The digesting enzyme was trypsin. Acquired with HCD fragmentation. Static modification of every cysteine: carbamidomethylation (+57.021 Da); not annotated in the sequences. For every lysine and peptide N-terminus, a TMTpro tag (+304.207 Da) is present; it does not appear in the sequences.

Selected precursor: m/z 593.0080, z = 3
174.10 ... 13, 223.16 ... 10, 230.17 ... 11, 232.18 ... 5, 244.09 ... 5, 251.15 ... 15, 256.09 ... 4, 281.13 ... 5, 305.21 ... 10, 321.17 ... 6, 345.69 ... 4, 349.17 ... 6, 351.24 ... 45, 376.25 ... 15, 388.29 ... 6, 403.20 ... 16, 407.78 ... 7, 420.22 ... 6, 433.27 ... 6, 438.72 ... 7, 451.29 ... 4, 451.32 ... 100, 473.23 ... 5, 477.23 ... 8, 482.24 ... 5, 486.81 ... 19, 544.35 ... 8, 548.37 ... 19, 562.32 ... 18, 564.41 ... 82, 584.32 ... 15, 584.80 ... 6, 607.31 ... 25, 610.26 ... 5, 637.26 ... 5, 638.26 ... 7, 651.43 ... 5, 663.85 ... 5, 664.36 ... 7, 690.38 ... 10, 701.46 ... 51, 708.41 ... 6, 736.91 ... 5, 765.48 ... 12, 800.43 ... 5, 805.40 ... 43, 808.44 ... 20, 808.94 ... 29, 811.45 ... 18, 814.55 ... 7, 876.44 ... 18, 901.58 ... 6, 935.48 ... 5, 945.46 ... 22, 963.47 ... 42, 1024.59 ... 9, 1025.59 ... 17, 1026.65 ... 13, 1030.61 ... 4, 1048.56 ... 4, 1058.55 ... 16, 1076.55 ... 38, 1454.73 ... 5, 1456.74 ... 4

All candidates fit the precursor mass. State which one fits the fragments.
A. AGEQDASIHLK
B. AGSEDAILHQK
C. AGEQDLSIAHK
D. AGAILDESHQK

The peptide is AGEQDASIHLK (A).

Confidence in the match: 99%
Annotated peaks: 223.16 -> internal-IH-CO, 244.09 -> internal-QD, 251.15 -> internal-IH, 305.21 -> intact tag, 351.24 -> y3^2, 376.25 -> b1, 407.78 -> y4^2, 433.27 -> b2, 451.29 -> y5^2, 451.32 -> y1, 486.81 -> y6^2, 562.32 -> b3, 564.41 -> y2, 607.31 -> b9^2, 663.85 -> b10^2, 664.36 -> b10^2 iso1, 690.38 -> b4, 701.46 -> y3, 805.40 -> b5, 814.55 -> y4, 876.44 -> b6, 901.58 -> y5, 935.48 -> a7, 945.46 -> b7-H2O, 963.47 -> b7, 1048.56 -> a8, 1058.55 -> b8-H2O, 1076.55 -> b8